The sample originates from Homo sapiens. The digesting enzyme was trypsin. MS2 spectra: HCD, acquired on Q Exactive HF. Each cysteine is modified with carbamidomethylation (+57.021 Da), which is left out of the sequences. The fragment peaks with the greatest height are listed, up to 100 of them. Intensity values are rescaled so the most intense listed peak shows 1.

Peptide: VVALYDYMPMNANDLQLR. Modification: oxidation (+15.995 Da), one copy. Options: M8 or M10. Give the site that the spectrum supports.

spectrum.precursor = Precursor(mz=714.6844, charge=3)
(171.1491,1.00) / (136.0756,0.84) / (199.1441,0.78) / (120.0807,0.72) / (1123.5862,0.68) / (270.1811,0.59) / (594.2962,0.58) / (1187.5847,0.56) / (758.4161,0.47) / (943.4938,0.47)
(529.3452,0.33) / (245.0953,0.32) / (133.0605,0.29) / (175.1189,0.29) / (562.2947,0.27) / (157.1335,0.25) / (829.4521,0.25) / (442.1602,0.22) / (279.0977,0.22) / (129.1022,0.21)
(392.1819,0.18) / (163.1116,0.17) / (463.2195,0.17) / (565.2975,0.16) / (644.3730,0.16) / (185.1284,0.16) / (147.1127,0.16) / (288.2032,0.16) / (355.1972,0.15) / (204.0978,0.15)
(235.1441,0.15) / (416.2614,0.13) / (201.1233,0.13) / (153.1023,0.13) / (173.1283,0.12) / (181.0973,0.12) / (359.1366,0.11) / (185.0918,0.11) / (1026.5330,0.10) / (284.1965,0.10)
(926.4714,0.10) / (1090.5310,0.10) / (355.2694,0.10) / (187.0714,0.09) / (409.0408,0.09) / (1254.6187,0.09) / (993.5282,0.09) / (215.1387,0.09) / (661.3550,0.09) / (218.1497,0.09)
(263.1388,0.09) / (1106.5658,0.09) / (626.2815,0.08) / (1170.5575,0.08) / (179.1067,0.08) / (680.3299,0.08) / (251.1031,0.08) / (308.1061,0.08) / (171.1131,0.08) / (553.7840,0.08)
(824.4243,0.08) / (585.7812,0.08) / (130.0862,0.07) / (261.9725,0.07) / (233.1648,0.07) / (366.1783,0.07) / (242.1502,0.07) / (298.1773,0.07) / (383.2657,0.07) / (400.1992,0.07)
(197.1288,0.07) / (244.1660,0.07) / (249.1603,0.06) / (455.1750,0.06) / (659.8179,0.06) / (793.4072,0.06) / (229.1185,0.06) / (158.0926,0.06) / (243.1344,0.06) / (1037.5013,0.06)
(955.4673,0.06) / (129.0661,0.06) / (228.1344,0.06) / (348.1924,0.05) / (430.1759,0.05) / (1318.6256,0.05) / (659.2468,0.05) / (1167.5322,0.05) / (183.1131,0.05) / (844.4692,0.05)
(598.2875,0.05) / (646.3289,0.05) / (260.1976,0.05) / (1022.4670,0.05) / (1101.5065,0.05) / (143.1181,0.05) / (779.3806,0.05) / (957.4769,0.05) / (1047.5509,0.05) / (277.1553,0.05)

y10++ at 594.2962, y9 at 1090.5310 and y10 at 1187.5847 will fit M10 but will not fit M8. site: M10 | peptide: VVALYDYMPM(+15.99)NANDLQLR.

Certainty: 99%
Fragment ions:
175.1189	y1
288.2032	y2
416.2614	y3
529.3452	y4
644.3730	y5
758.4161	y6
829.4521	y7
943.4938	y8
1090.5310	y9
1187.5847	y10
594.2962	y10++
1318.6256	y11
659.8179	y11++
199.1441	b2
270.1811	b3
383.2657	b4
661.3550	b6
824.4243	b7
955.4673	b8
158.0926	y1-NH3
926.4714	y8-NH3
1026.5330	y9-CH4SO
1123.5862	y10-CH4SO
1170.5575	y10-NH3
562.2947	y10-CH4SO++
585.7812	y10-NH3++
1254.6187	y11-CH4SO
171.1491	a2
355.2694	a4
143.1181	int(VA-CO)
157.1335	int(AL-CO)
171.1131	int(VA)
185.1284	int(AL)
201.1233	int(DL-CO)
229.1185	int(DL)
242.1502	int(LQ)
245.0953	int(PM(+15.99))
249.1603	int(LY-CO)
251.1031	int(YD-CO)
277.1553	int(LY)
279.0977	int(YD)
284.1965	int(VAL)
348.1924	int(ALY)
359.1366	int(PM(+15.99)N)
392.1819	int(LYD)
430.1759	int(PM(+15.99)NA)
442.1602	int(YDY)
463.2195	int(ALYD)
659.2468	int(PM(+15.99)NAND)
136.0756	Imm-Y